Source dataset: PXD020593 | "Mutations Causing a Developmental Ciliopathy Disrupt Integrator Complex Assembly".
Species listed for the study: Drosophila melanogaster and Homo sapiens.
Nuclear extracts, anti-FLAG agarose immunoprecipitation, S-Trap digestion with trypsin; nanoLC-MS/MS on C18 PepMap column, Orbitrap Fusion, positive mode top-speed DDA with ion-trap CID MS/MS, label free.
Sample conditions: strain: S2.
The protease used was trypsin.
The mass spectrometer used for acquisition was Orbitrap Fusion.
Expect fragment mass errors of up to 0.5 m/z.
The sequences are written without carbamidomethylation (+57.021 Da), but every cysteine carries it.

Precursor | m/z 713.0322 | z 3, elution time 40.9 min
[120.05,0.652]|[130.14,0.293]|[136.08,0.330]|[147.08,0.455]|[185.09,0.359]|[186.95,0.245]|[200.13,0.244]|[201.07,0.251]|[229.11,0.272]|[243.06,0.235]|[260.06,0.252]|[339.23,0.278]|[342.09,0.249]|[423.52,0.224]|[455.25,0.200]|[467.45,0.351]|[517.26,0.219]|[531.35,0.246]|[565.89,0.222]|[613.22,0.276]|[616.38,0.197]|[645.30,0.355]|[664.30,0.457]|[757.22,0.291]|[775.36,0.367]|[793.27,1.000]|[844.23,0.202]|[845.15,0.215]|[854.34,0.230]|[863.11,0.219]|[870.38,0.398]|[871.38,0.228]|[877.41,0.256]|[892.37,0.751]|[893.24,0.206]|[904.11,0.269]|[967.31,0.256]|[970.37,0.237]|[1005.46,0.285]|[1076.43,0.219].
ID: LGEDNSVFAQALVEFGEALK
Match probability: 90%
Modifications: none
Formula: C96H149N23O32
Error: +0.4 ppm
Bonds covered: 9 of 19
Source protein: Endophilin-A (EndoA, Q8T390)
Stretches of unproven order: L1-Q10, G16-E17
Peak assignments:
147.08: y1
260.06: y2
517.26: y5
664.30: y6
793.27: y7
892.37: y8
1005.46: y9
1076.43: y10
531.35: b10^2+
904.11: b17^2+
243.06: y2-NH3
775.36: y7-H2O
844.23: b8-H2O
120.05: immonium F
893.24: y8 isotope